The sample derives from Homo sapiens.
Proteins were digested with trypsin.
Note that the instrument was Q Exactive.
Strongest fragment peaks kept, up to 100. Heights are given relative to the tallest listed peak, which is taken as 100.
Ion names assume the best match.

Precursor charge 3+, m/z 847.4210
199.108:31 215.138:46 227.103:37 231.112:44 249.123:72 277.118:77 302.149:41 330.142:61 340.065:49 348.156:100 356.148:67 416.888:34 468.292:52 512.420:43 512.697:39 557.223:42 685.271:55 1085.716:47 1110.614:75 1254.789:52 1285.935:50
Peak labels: 468.292 [y4]; 1110.614 [y10]; 277.118 [b2 +EF]; 348.156 [b3 +A]; 330.142 [b3-H2O]; 249.123 [a2]; 356.148 [int(PEE)]; 685.271 [int(PEEEAE)]
Peptide call: EFAIPEEEAEWVGLTLEEAIEK[Label:13C(6)15N(2)], tentative
Measured neutral mass: 2539.241 Da